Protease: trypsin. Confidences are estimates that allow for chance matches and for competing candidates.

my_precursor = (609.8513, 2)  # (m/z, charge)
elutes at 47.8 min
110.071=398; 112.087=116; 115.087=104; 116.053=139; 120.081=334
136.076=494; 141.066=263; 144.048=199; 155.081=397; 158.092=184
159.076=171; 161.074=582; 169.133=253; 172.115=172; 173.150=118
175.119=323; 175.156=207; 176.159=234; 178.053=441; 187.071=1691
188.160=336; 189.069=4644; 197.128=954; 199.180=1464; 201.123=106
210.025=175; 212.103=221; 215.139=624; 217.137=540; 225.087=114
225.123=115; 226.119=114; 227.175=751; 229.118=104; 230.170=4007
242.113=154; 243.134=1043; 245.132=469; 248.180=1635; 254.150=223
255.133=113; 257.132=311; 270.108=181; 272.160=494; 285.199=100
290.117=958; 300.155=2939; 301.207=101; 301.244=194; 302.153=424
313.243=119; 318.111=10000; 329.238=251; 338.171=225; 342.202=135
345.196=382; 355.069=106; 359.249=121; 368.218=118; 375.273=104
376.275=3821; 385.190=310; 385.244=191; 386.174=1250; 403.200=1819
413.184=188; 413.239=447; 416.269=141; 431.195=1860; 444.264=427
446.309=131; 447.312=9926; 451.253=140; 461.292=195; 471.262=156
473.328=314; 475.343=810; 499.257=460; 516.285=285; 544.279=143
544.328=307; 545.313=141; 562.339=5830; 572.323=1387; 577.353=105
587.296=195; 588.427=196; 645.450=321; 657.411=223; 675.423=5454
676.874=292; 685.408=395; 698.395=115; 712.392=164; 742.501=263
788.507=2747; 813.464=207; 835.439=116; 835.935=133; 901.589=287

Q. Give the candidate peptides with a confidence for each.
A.
* MGEIIIDAK[+229.1629], probability 99%

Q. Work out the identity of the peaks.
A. 159.076 [int GE-CO]; 161.074 [a2]; 187.071 [int GE]; 189.069 [b2]; 199.180 [int II-CO]; 201.123 [int ID-CO]; 215.139 [int EI-CO]; 225.123 [int EI-H2O]; 227.175 [int II]; 229.118 [int ID]; 230.170 [cleaved tag]; 243.134 [int EI]; 290.117 [a3]; 300.155 [int GEI]; 318.111 [b3]; 342.202 [int IID]; 359.249 [y1-NH3]; 376.275 [y1]; 403.200 [a4]; 413.184 [b4-H2O]; 413.239 [int GEII]; 431.195 [b4]; 447.312 [y2]; 516.285 [a5]; 544.279 [b5]; 544.328 [y8²⁺]; 545.313 [y3-NH3]; 562.339 [y3]; 657.411 [y4-H2O]; 675.423 [y4]; 788.507 [y5]; 901.589 [y6]